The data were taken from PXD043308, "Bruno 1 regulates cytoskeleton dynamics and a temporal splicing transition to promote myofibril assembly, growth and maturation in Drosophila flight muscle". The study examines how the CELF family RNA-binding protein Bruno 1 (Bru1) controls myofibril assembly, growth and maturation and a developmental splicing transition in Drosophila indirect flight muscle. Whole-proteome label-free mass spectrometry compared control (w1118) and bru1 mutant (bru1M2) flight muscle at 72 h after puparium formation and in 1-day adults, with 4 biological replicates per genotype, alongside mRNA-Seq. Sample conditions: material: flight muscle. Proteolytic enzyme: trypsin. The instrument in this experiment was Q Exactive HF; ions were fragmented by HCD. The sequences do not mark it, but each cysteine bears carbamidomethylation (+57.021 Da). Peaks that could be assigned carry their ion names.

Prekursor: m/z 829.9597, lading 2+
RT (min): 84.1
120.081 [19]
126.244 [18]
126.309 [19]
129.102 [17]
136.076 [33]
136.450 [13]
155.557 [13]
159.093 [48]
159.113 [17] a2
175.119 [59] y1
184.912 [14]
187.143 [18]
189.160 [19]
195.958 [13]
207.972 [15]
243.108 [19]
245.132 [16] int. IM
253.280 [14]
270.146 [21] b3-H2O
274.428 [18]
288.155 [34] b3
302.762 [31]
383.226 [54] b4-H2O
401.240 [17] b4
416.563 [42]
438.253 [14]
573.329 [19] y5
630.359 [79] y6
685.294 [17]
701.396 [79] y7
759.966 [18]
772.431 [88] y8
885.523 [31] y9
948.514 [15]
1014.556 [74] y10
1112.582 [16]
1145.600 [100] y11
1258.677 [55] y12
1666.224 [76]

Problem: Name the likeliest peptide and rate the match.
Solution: SVTLIMELAAGGELVR
Certainty: confident, 99%
Also possible: -

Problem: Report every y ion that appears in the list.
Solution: y1, y5, y6, y7, y8, y9, y10, y11 and y12.

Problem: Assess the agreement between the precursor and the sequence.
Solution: That is an error of -1.5 ppm, since the calculated m/z is 829.9609.

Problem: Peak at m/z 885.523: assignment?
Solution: Identity of m/z 885.523: y9 - the last 9 residues (LAAGGELVR), charge 1+.